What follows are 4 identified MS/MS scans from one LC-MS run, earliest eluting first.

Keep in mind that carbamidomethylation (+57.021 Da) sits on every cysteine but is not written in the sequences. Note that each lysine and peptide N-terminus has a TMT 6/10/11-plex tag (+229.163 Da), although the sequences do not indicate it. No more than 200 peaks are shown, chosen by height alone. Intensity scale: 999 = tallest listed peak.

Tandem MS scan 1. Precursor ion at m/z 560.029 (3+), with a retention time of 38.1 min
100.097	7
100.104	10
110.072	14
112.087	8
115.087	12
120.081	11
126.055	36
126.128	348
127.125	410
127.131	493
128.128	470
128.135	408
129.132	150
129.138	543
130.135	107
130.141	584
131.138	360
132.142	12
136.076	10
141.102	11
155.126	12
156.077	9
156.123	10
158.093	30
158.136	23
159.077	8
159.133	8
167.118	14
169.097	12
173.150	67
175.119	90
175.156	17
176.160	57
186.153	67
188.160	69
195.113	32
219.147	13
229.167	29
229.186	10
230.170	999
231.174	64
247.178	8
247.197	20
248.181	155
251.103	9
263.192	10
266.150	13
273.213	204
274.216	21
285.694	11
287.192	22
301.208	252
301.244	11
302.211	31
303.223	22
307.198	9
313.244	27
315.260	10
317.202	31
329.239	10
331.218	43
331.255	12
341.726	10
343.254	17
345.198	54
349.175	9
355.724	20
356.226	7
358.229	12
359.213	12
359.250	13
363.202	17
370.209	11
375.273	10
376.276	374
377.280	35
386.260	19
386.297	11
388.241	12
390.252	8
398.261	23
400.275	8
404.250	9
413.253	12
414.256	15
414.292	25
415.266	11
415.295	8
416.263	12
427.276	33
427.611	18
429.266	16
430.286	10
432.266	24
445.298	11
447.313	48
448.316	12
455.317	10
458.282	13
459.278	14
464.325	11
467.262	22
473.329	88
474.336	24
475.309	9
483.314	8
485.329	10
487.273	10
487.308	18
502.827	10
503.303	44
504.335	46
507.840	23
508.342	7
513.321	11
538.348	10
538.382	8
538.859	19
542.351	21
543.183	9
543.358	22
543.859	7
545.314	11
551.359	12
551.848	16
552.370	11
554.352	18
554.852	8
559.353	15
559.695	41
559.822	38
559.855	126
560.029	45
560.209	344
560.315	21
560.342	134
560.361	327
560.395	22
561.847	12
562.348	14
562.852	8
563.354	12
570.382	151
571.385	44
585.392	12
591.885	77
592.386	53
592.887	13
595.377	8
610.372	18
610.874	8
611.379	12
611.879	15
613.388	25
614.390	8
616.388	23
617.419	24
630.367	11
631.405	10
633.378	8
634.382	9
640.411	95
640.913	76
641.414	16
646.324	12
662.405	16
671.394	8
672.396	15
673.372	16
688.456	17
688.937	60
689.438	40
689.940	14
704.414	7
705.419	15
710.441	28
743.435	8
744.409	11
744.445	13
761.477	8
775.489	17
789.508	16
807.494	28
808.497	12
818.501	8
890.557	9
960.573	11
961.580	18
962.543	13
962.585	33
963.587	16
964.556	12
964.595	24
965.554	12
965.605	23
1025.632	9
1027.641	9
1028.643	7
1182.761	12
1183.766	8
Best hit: APPPASKPPK as its M+1 isotope
Estimated confidence: 0.99
Alternatives: -
Modifications: only the fixed ones
Peak identities:
* 376.276 = y1
* 473.329 = y2
* 570.382 = y3
* 285.694 = y3++
* 464.325 = y4++
* 507.840 = y5++
* 543.358 = y6++
* 1182.761 = y7
* 591.885 = y7++
* 640.411 = y8++
* 427.276 = y8+++
* 688.937 = y9++
* 301.208 = b1
* 398.261 = b2
* 554.352 = b7++
* 359.250 = y1-NH3
* 455.317 = y2-H2O
* 552.370 = y3-H2O
* 631.405 = y8-H2O++
* 273.213 = a1
* 559.695 = precursor+++
* 266.150 = internal PPA
* 363.202 = internal PPPA
* 542.351 = internal SKP
* 613.388 = internal PASK
* 710.441 = internal PPASK
* 807.494 = internal PPPASK
* 230.170 = cleaved tag
* 126.128 = reporter
* 127.125 = reporter
* 127.131 = reporter
* 128.128 = reporter
* 128.135 = reporter
* 129.132 = reporter
* 129.138 = reporter
* 130.135 = reporter
* 130.141 = reporter
* 131.138 = reporter
* 132.142 = reporter isotope
* 231.174 = cleaved tag isotope
* 274.216 = a1 isotope
* 302.211 = b1 isotope
* 377.280 = y1 isotope
* 427.611 = y8+++ isotope
* 474.336 = y2 isotope
* 508.342 = y5++ isotope
* 543.859 = y6++ isotope
* 554.852 = b7++ isotope
* 560.029 = precursor+++ isotope
* 571.385 = y3 isotope
* 592.386 = y7++ isotope
* 592.887 = y7++ 2nd isotope
* 614.390 = internal PASK isotope
* 640.913 = y8++ isotope
* 641.414 = y8++ 2nd isotope
* 689.438 = y9++ isotope
* 689.940 = y9++ 2nd isotope
* 808.497 = internal PPPASK isotope
* 1183.766 = y7 isotope

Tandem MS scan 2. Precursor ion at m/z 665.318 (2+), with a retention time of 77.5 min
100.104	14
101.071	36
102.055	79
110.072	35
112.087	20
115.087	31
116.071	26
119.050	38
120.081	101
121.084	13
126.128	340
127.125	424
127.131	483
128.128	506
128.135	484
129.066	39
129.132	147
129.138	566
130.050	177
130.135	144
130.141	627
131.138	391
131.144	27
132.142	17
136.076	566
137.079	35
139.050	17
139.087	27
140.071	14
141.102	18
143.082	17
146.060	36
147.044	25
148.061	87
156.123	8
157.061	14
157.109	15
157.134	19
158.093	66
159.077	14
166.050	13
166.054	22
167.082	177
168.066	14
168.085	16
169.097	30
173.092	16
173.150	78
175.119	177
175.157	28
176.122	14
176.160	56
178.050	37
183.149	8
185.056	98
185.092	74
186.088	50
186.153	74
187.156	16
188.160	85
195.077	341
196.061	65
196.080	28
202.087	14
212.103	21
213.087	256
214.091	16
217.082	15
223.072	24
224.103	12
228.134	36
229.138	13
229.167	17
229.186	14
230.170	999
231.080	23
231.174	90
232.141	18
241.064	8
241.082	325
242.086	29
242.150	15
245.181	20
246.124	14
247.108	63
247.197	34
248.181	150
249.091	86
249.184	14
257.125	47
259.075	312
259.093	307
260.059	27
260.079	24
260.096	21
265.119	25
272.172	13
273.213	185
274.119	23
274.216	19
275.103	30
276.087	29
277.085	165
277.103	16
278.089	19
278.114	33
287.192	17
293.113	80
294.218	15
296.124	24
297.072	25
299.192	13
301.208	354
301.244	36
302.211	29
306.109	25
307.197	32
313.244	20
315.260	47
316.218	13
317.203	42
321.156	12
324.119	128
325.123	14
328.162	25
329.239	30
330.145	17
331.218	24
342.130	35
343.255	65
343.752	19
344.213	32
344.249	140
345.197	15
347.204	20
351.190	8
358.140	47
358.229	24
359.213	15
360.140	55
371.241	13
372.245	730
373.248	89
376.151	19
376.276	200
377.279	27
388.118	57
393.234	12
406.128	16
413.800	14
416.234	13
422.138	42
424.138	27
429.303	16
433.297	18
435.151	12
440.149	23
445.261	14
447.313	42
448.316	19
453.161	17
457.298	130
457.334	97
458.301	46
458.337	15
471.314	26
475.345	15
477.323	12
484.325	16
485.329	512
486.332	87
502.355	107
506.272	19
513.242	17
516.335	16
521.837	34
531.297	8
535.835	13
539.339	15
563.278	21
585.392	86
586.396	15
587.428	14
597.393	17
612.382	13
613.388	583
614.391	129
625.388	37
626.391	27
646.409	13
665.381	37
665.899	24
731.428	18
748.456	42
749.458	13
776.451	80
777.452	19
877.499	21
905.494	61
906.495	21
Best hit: AAIQYEM(ox)EE as its M+1 isotope
Estimated confidence: 0.99
Alternatives: -
Modifications: oxidation on M7
Peak identities:
* 148.061 = y1
* 277.103 = y2
* 424.138 = y3
* 301.208 = b1
* 372.245 = b2
* 485.329 = b3
* 613.388 = b4
* 776.451 = b5
* 905.494 = b6
* 130.050 = y1-H2O
* 259.093 = y2-H2O
* 360.140 = y3-CH4SO
* 406.128 = y3-H2O
* 273.213 = a1
* 344.249 = a2
* 457.334 = a3
* 585.392 = a4
* 748.456 = a5
* 877.499 = a6
* 422.138 = internal YEM(ox)-H2O
* 440.149 = internal YEM(ox)
* 101.071 = immonium Q
* 102.055 = immonium E
* 136.076 = immonium Y
* 230.170 = cleaved tag
* 126.128 = reporter
* 127.125 = reporter
* 127.131 = reporter
* 128.128 = reporter
* 128.135 = reporter
* 129.132 = reporter
* 129.138 = reporter
* 130.135 = reporter
* 130.141 = reporter
* 131.138 = reporter
* 131.144 = reporter
* 132.142 = reporter isotope
* 137.079 = immonium Y isotope
* 231.174 = cleaved tag isotope
* 260.096 = y2-H2O isotope
* 274.216 = a1 isotope
* 302.211 = b1 isotope
* 373.248 = b2 isotope
* 458.337 = a3 isotope
* 486.332 = b3 isotope
* 586.396 = a4 isotope
* 614.391 = b4 isotope
* 749.458 = a5 isotope
* 777.452 = b5 isotope
* 906.495 = b6 isotope

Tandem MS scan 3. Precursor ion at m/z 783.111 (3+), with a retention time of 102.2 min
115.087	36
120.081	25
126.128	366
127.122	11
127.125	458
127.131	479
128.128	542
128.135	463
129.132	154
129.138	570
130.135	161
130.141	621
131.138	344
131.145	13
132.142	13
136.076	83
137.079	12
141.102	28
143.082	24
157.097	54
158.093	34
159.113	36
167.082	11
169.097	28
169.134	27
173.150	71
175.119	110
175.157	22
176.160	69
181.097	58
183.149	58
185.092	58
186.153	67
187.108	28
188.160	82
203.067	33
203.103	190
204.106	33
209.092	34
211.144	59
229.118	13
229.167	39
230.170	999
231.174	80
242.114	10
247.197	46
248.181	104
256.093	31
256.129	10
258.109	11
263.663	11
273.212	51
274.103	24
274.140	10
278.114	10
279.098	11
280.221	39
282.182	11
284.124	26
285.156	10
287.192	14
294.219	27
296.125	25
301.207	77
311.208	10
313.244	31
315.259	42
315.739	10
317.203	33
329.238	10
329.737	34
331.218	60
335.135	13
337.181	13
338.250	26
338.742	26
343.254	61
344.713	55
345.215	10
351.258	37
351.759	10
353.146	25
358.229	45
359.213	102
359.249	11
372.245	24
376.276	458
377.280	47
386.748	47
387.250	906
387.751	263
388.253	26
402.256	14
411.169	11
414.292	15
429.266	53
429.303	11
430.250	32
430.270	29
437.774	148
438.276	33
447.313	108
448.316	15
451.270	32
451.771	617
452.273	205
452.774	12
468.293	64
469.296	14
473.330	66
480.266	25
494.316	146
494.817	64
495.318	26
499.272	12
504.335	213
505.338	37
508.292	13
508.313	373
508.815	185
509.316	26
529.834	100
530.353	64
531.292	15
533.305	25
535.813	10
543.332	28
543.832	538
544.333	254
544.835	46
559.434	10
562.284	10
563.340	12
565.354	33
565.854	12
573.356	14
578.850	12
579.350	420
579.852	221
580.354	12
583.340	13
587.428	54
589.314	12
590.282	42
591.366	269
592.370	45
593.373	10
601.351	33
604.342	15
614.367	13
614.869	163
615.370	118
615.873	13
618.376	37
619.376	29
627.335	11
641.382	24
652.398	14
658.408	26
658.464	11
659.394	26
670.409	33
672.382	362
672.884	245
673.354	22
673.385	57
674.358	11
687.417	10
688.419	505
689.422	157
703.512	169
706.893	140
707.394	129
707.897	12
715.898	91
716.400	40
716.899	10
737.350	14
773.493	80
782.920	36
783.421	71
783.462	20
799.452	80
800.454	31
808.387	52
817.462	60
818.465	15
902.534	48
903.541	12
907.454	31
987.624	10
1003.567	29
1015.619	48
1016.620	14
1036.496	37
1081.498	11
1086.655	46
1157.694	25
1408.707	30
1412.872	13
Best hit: KADELAAADSVEPSGAK as its M+1 isotope
Estimated confidence: 0.99
Alternatives: -
Modifications: only the fixed ones
Peak identities:
* 376.276 = y1
* 447.313 = y2
* 504.335 = y3
* 591.366 = y4
* 688.419 = y5
* 344.713 = y5++
* 817.462 = y6
* 1003.567 = y8
* 587.428 = b1
* 294.219 = b1++
* 658.464 = b2
* 329.737 = b2++
* 773.493 = b3
* 387.250 = b3++
* 902.534 = b4
* 451.771 = b4++
* 1015.619 = b5
* 508.313 = b5++
* 1086.655 = b6
* 543.832 = b6++
* 1157.694 = b7
* 579.350 = b7++
* 614.869 = b8++
* 672.382 = b9++
* 715.898 = b10++
* 359.249 = y1-NH3
* 429.303 = y2-H2O
* 573.356 = y4-H2O
* 670.409 = y5-H2O
* 799.452 = y6-H2O
* 706.893 = b10-H2O++
* 559.434 = a1
* 987.624 = a5
* 115.087 = internal AA-CO
* 143.082 = internal AA
* 157.097 = internal PS-CO
* 159.113 = internal SV-CO
* 167.082 = internal PS-H2O
* 169.097 = internal SV-H2O
* 185.092 = internal PS
* 187.108 = internal SV
* 203.067 = internal DS
* 229.118 = internal VE
* 242.114 = internal PSG
* 256.093 = internal ADS-H2O
* 258.109 = internal AAD
* 274.103 = internal ADS
* 230.170 = cleaved tag
* 126.128 = reporter
* 127.122 = reporter
* 127.125 = reporter
* 127.131 = reporter
* 128.128 = reporter
* 128.135 = reporter
* 129.132 = reporter
* 129.138 = reporter
* 130.135 = reporter
* 130.141 = reporter
* 131.138 = reporter
* 131.145 = reporter
* 132.142 = reporter isotope
* 231.174 = cleaved tag isotope
* 345.215 = y5++ isotope
* 377.280 = y1 isotope
* 387.751 = b3++ isotope
* 388.253 = b3++ 2nd isotope
* 448.316 = y2 isotope
* 452.273 = b4++ isotope
* 452.774 = b4++ 2nd isotope
* 505.338 = y3 isotope
* 508.815 = b5++ isotope
* 509.316 = b5++ 2nd isotope
* 544.333 = b6++ isotope
* 544.835 = b6++ 2nd isotope
* 579.852 = b7++ isotope
* 580.354 = b7++ 2nd isotope
* 592.370 = y4 isotope
* 593.373 = y4 2nd isotope
* 615.370 = b8++ isotope
* 615.873 = b8++ 2nd isotope
* 672.884 = b9++ isotope
* 673.385 = b9++ 2nd isotope
* 689.422 = y5 isotope
* 707.394 = b10-H2O++ isotope
* 707.897 = b10-H2O++ 2nd isotope
* 716.400 = b10++ isotope
* 716.899 = b10++ 2nd isotope
* 800.454 = y6-H2O isotope
* 818.465 = y6 isotope
* 903.541 = b4 isotope
* 1016.620 = b5 isotope

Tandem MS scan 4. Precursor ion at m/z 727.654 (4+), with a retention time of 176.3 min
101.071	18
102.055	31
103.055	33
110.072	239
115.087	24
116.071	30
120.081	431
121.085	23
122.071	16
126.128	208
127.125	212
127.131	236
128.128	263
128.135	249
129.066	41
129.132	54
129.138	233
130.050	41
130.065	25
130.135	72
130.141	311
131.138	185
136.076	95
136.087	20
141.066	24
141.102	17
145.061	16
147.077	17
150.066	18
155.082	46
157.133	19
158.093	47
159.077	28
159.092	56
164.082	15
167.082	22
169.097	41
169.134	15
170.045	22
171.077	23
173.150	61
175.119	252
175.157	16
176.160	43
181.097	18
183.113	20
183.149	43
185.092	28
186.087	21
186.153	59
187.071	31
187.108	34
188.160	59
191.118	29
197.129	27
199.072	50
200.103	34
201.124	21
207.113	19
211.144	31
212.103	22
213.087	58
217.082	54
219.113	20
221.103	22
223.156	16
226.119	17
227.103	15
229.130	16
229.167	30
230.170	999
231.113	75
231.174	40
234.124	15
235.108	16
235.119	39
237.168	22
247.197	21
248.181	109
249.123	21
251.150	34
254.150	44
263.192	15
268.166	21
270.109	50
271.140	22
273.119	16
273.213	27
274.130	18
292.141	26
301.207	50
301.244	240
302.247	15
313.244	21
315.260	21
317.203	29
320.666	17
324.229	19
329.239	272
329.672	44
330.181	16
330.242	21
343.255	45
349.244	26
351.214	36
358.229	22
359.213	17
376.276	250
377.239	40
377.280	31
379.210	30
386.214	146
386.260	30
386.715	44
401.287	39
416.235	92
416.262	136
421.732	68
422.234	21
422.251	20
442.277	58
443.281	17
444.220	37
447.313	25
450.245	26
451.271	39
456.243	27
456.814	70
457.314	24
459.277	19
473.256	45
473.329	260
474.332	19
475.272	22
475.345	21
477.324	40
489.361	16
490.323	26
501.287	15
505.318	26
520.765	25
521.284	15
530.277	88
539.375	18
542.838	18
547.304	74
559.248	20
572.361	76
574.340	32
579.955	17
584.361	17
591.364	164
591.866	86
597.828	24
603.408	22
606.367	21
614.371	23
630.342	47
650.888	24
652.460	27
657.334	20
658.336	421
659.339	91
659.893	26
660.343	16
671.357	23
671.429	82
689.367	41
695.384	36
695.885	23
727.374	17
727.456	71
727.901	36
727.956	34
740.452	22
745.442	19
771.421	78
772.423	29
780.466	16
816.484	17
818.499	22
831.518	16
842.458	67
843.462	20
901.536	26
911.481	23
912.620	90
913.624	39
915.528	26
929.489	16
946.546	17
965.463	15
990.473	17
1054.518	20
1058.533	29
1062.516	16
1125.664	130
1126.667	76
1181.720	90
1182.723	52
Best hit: ADGGQLASEFAAGALHPGDLKPAVR as its M+1 isotope
Estimated confidence: 0.99
Alternatives: -
Modifications: only the fixed ones
Peak identities:
* 175.119 = y1
* 442.277 = y4
* 912.620 = y6
* 456.814 = y6++
* 542.838 = y8++
* 1181.720 = y9
* 591.364 = y9++
* 659.893 = y10++
* 780.466 = y13++
* 301.207 = b1
* 416.235 = b2
* 473.256 = b3
* 530.277 = b4
* 658.336 = b5
* 771.421 = b6
* 842.458 = b7
* 929.489 = b8
* 1058.533 = b9
* 158.093 = y1-NH3
* 505.318 = y7-H2O++
* 650.888 = y10-H2O++
* 273.213 = a1
* 630.342 = a5
* 200.103 = internal AAG
* 268.166 = internal PAV
* 270.109 = internal PGD
* 271.140 = internal AAGA
* 292.141 = internal HPG
* 379.210 = internal GALH
* 740.452 = internal PGDLK
* 101.071 = immonium Q
* 102.055 = immonium E
* 110.072 = immonium H
* 120.081 = immonium F
* 230.170 = cleaved tag
* 126.128 = reporter
* 127.125 = reporter
* 127.131 = reporter
* 128.128 = reporter
* 128.135 = reporter
* 129.132 = reporter
* 129.138 = reporter
* 130.135 = reporter
* 130.141 = reporter
* 131.138 = reporter
* 121.085 = immonium F isotope
* 231.174 = cleaved tag isotope
* 443.281 = y4 isotope
* 457.314 = y6++ isotope
* 591.866 = y9++ isotope
* 659.339 = b5 isotope
* 660.343 = b5 2nd isotope
* 772.423 = b6 isotope
* 843.462 = b7 isotope
* 913.624 = y6 isotope
* 1182.723 = y9 isotope

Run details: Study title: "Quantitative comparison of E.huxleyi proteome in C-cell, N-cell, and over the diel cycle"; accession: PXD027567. The sample was taken from Emiliania huxleyi. Proteins were subjected to digestion with trypsin. Run on Q Exactive HF, fragmented with HCD.